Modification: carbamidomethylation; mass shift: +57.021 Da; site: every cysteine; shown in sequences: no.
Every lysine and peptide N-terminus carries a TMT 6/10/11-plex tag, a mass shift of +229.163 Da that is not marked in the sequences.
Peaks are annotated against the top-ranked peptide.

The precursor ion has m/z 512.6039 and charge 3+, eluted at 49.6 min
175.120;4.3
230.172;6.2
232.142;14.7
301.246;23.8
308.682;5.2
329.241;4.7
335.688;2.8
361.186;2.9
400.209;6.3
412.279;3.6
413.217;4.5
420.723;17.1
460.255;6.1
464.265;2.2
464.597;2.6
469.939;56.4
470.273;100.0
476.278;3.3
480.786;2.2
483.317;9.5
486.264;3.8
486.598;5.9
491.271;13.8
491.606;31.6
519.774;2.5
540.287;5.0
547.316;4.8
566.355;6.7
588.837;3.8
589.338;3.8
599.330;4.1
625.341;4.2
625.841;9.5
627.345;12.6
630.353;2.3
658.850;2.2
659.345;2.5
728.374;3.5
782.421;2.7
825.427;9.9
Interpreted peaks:
ion	m/z
y1	175.120
tag ion	230.172
y2	232.142
a1	301.246
y5++	308.682
b1	329.241
y3	361.186
b2-CH4SO	412.279
y7-NH3++	413.217
y4	460.255
b2	476.278
b3-CH4SO	483.317
parent-CH4SO+++	491.271
b3	547.316
y5-NH3	599.330
b4-CH4SO	630.353
y6-NH3	728.374
y7-NH3	825.427
Shortlist:
1. VM[Oxidation]AM[Oxidation]PERVEGR	confident, 99%
PTMs: oxidation on M2 and oxidation on M4; Formula: C60[13C]4H111N18[15N]O20S2; Calculated mass: 1534.7799 Da; Error: +6.5 ppm; Explained intensity: 31%; Protein's organism: Desulfitobacterium hafniense; Precursor neutral mass: 1534.790 Da

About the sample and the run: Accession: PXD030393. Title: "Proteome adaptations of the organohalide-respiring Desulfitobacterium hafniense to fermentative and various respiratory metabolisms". This sample is of Desulfitobacterium hafniense DCB-2 origin. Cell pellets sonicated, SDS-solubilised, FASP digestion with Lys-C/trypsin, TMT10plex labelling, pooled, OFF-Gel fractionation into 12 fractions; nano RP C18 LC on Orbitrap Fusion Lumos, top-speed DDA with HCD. The sample: strain: DCB-2; material: cells; extract: OFF-Gel peptide fraction; fraction: 07. Digest: trypsin. Spectra were recorded on Orbitrap Fusion Lumos using HCD fragmentation.